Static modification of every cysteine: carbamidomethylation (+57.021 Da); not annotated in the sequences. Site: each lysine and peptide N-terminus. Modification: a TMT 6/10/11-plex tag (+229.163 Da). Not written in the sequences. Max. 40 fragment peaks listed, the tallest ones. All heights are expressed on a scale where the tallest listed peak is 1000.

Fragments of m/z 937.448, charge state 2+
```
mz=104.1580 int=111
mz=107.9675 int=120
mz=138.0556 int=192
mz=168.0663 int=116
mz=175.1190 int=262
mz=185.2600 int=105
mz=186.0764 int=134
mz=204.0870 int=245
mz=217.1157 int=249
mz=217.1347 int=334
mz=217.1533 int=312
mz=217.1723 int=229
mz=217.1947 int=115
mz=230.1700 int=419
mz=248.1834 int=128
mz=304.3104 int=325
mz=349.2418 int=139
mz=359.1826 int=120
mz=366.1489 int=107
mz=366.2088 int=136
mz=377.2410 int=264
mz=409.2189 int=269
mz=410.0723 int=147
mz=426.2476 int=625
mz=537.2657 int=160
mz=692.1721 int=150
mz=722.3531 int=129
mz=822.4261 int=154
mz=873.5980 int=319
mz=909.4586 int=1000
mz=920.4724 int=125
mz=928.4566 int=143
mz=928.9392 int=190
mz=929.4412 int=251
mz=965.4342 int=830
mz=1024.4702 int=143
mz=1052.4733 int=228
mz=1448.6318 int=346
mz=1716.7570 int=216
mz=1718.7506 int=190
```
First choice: FCGQQDSPQGNPPGR - almost certain, 99%
Mods: only the fixed ones
Theoretical neutral mass: 1872.8740 Da
Bond coverage: 8 of 14
Order taken from the database: G3-Q4, P8-N11, P12-G14
Peak annotations: {"175.1190": "y1", "426.2476": "y4", "822.4261": "y8", "909.4586": "y9", "1024.4702": "y10", "377.2410": "b1", "537.2657": "b2", "722.3531": "b4", "965.4342": "b6", "1052.4733": "b7", "1448.6318": "b11", "409.2189": "y4-NH3", "349.2418": "a1", "928.4566": "prec-H2O++", "928.9392": "prec-NH3++", "230.1700": "cleaved tag", "929.4412": "prec-NH3++ isotope"}

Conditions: Taxonomy: Rattus norvegicus. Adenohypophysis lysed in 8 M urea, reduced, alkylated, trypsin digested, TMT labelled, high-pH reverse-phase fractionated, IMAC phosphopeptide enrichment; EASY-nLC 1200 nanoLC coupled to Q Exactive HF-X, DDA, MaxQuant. Recorded for this sample: material: adenohypophysis; multiplexed conditions: negative control and GnRH (gonadorelin) treated. For digestion, trypsin was used. Fragmented by HCD.